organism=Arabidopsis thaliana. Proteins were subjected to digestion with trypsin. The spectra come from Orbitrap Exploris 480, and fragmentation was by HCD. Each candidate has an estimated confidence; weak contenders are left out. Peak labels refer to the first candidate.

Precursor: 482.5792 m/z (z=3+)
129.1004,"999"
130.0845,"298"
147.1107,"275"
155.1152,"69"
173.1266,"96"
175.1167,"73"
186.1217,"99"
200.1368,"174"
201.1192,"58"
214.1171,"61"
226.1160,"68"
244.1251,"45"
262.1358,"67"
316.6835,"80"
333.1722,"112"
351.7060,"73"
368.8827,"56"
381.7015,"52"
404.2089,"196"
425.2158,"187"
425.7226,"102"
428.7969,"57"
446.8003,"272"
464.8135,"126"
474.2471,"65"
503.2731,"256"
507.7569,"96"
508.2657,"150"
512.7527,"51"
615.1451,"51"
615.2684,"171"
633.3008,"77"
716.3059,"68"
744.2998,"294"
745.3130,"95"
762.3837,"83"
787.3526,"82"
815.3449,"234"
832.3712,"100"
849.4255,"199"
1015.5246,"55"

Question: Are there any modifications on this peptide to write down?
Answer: No modifications to list.

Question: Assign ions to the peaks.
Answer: 147.11 -> y1 +K, 262.14 -> y2 +D, 333.17 -> y3 +A, 404.21 -> y4 +A, 503.27 -> y5 +V, 351.71 -> y7^2 +AK, 615.27 -> b5, 744.30 -> b6 +E, 815.34 -> b7 +A, 129.10 -> y1-18, 130.08 -> y1-17, 244.13 -> y2-18, 512.75 -> b9-18^2, 716.31 -> a6, 787.35 -> a7

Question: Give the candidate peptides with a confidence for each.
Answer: {"ERAEEEAKVAADK": "very strong"}

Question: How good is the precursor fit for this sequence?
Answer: The calculated m/z comes out at 482.5792, for an error of 0.0 ppm.

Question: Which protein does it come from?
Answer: Protein PLASTID TRANSCRIPTIONALLY ACTIVE 16, chloroplastic (PTAC16, Q9STF2), residues 356 to 368; it is shared, with other genes numbering 1.

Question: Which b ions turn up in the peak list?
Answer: b5, b6 and b7.

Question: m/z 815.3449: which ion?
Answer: The peak at m/z 815.3449 belongs to b7, i.e. the first 7 residues (ERAEEEA), charge 1+.